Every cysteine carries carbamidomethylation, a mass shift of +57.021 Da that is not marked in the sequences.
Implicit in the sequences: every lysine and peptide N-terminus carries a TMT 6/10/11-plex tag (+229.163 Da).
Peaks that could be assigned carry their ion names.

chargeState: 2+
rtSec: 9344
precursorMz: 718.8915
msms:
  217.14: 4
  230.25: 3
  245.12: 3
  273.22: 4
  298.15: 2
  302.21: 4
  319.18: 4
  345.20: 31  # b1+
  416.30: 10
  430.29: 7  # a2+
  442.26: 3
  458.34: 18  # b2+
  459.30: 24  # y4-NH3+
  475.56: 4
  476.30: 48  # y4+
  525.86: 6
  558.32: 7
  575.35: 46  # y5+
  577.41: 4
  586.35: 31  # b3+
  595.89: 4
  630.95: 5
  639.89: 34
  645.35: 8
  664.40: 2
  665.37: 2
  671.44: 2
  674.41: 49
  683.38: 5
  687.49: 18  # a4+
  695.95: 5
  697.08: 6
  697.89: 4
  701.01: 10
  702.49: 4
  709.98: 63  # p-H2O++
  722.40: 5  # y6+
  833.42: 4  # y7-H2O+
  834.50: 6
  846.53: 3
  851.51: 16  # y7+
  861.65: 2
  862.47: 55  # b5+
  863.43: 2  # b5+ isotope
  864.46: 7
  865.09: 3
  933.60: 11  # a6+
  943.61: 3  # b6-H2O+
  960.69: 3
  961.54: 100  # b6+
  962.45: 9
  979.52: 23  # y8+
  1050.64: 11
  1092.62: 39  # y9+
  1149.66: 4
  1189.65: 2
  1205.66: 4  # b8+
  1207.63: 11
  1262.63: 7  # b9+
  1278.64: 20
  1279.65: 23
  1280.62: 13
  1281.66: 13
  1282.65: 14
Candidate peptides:
1. DLQEFVPFGR (confidence 99%)
Modified residues: only the fixed ones | Chemical formula: C64[13C]4H102N15[15N]O18 | Calculated mass: 1435.7663 Da | Precursor mass error: +1.5 ppm | Intensity explained: 62% | Backbone bonds with an ion: 8 of 9 | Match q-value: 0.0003 | Observed mass: 1435.768 Da | Residues the ladder does not order: P7-F8

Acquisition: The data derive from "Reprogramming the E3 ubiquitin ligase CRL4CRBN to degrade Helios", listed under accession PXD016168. Organism(s): Homo sapiens. Sample conditions: run type: fraction series; strain: Jurkat; material: cells; health: T-cell acute lymphoblastic leukemia cell line; time: 4 hours; tmt channels: vehicle (DMSO) x3, ALV1 1 µM, ALV2 1 µM; fraction: 7. The protein sample was treated with trypsin for digestion. The instrument was Orbitrap Fusion Lumos, and the fragmentation method was CID. Fragment m/z values are accurate only to about 0.5.